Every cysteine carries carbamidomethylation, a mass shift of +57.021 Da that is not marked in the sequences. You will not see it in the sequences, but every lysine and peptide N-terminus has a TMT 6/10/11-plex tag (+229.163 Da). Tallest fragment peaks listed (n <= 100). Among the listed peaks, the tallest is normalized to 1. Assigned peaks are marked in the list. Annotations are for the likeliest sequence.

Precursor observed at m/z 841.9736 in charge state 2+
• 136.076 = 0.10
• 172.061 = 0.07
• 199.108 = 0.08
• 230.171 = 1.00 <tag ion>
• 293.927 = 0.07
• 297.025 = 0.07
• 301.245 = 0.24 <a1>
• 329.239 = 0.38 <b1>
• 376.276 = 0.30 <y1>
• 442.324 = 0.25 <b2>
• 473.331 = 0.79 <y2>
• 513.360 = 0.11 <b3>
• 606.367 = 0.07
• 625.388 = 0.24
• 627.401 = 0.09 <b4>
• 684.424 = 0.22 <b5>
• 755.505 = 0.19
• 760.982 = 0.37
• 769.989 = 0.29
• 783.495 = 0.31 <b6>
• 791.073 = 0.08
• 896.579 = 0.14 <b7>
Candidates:
  VLANGVLM[+15.9949]S[+79.9663]PK (99%)
Mods: oxidation on M8 and phosphorylation on S9; Chemical formula: C66[13C]8H130N15[15N]2O22PS; Share of listed intensity explained: 70%; Source protein: Serine/threonine-protein kinase LMTK3 (Lmtk3, Q5XJV6); Residues: 969-979; Species: Mus musculus

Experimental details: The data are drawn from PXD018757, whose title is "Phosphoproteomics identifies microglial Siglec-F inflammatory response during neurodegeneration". Source organism: Mus musculus. Sample conditions: method: TMT labelled, phosphopeptide enrichment, LC-MS/MS. Proteins were digested with trypsin. The fragmentation method was HCD.